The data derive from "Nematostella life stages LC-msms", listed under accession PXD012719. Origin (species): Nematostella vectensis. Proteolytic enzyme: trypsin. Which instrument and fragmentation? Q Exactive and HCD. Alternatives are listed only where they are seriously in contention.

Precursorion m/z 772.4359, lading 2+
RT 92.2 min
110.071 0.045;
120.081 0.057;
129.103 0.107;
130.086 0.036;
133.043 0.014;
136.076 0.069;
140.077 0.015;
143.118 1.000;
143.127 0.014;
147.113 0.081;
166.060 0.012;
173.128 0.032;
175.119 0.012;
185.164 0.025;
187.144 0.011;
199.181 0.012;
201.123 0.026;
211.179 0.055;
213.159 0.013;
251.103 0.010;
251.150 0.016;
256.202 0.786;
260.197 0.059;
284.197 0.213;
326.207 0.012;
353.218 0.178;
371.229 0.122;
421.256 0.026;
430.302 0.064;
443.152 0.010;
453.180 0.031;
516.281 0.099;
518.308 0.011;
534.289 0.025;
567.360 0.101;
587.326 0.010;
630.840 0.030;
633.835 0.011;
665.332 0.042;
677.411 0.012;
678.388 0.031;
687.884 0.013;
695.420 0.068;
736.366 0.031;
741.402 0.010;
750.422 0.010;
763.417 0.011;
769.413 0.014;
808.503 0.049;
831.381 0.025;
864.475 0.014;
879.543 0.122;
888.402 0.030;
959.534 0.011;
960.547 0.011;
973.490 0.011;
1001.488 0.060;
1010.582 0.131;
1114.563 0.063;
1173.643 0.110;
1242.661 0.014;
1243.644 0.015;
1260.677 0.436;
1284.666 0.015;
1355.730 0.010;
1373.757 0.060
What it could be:
1. (cam)-IISYMAIQHGLIK - 0.75
Fragment matches: immonium H (110.07), y1-18 (129.10), y1-17 (130.09), immonium Y (136.08), a1 (143.12), y1 (147.11), IS-28 internal (173.13), IS internal (201.12), SY internal (251.10), a2 (256.20), y2 (260.20), b2 (284.20), b3-18 (353.22), b3 (371.23), HGLI internal (421.26), y4 (430.30), SYMA internal (453.18), b4-18 (516.28), b4 (534.29), y5 (567.36), y10^2 (587.33), y11^2 (630.84), b11-18^2 (633.84), b5 (665.33), y6-17 (678.39), y6 (695.42), b6 (736.37), y7 (808.50), y8 (879.54), y9 (1010.58), b9 (1114.56), y10 (1173.64), y11-18 (1242.66), y11-17 (1243.64), y11 (1260.68), b11 (1284.67), y12 (1373.76)